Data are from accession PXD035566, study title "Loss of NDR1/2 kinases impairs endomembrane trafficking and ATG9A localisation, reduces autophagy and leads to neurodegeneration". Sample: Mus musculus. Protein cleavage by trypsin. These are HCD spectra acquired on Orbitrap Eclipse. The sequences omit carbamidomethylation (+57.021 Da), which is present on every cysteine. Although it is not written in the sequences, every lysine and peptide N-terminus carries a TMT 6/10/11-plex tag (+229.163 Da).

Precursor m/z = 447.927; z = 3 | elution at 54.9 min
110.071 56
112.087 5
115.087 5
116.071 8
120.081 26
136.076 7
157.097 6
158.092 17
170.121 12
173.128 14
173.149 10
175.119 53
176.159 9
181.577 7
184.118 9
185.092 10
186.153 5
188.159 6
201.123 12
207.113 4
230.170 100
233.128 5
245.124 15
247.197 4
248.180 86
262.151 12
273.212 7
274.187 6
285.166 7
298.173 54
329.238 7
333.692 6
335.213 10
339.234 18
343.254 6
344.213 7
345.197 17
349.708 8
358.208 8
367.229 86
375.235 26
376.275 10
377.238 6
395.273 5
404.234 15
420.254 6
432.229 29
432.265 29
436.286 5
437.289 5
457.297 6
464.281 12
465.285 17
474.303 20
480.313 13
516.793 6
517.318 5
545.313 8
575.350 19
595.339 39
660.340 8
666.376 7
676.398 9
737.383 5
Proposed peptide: HLDATTVLSR (0.99)
Mods: only the fixed ones
Formula: C55[13C]4H101N16[15N]O18
Intensity explained: 56%
Cleavages seen: 9 of 9
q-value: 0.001
From protein: ATP synthase F(1) complex catalytic subunit beta, mitochondrial (Atp5f1b, P56480)
Location: 378-387
Protein's organism: Mus musculus
Measured neutral mass: 1340.759 Da
Cleavage: one end was not made by the enzyme
Residues whose order the peaks leave open: none
Peak identities: 230.170 is cleaved tag; 367.229 is b(1); 110.071 is imm H; 298.173 is b(3) 2+; 175.119 is y(1); 595.339 is b(3); 375.235 is y(3); 474.303 is y(4); 575.350 is y(5); 339.234 is a(1); 158.092 is y(1)-NH3; 245.124 is y(2)-NH3; 173.128 is int. TV-CO; 480.313 is b(2); 262.151 is y(2); 201.123 is int. TV; 184.118 is b(1) 2+; 676.398 is y(6); 358.208 is y(3)-NH3; 666.376 is b(4); 333.692 is b(4) 2+; 112.087 is imm R-NH3